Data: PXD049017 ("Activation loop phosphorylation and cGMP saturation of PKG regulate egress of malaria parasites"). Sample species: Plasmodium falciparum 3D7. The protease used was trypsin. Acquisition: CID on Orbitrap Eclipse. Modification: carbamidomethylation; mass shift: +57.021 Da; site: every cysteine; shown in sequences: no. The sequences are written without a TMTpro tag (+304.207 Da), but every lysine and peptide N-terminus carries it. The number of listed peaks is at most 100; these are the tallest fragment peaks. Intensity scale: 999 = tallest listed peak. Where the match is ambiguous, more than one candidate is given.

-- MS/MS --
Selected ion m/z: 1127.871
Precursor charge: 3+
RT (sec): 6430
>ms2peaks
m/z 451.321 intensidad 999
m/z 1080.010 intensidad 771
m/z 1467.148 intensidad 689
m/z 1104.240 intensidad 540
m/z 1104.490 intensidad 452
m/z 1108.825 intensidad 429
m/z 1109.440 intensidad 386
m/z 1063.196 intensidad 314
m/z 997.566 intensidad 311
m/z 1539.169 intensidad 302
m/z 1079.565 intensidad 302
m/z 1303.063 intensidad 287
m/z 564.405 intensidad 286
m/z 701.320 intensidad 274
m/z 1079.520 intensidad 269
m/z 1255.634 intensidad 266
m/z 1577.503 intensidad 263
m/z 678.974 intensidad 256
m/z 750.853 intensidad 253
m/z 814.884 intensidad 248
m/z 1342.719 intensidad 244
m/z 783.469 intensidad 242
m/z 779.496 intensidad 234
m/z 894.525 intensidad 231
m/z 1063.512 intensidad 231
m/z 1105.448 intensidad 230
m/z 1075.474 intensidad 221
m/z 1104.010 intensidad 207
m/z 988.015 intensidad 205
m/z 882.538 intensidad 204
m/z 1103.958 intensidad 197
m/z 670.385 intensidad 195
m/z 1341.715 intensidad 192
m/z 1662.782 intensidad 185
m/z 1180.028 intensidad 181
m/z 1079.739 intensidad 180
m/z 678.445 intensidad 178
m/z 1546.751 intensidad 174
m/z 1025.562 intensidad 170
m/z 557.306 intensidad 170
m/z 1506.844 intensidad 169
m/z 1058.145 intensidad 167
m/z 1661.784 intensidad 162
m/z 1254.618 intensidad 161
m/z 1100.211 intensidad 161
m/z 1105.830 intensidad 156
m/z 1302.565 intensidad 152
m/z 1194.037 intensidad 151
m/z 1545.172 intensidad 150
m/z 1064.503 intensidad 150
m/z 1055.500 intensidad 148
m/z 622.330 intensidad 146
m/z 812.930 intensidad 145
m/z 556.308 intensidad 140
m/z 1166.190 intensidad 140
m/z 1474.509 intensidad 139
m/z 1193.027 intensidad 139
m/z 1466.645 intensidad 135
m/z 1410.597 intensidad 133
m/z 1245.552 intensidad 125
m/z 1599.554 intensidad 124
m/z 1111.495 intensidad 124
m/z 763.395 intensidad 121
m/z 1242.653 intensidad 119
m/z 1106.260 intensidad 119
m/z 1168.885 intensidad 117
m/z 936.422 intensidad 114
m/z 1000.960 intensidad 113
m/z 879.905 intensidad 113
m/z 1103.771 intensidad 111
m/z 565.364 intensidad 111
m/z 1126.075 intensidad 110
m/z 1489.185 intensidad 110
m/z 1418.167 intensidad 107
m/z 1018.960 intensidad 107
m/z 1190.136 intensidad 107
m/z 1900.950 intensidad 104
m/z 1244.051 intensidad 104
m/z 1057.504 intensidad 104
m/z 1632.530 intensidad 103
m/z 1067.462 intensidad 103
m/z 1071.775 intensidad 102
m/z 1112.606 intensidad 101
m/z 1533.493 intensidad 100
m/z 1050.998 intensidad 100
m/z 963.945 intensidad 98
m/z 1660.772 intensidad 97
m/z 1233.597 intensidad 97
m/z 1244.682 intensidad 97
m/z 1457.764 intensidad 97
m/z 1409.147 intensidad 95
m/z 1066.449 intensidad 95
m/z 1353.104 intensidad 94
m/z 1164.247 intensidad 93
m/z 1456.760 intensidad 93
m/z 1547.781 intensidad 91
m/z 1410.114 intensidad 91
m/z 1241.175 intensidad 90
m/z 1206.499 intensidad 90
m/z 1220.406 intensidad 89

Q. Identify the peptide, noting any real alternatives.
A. HDIIVDNMVNS[+79.9663]VDYQNDMDTNIK (probable) or HDIIVDNMVNSVDY[+79.9663]QNDMDTNIK (unlikely)
The doubt is over which residue is modified.

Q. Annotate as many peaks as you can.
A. 451.321 -> y1, 997.566 -> b6, 564.405 -> y2, 1342.719 -> b9 isotope, 783.469 -> b4, 779.496 -> y4, 894.525 -> y5, 882.538 -> b5, 670.385 -> b3, 1341.715 -> b9, 1662.782 -> y11 2nd isotope, 678.445 -> y3, 1025.562 -> y6, 557.306 -> b2, 1661.784 -> y11 isotope, 1064.503 -> b15^2+, 556.308 -> b7^2+, 1193.027 -> y17^2+, 1242.653 -> b8, 1660.772 -> y11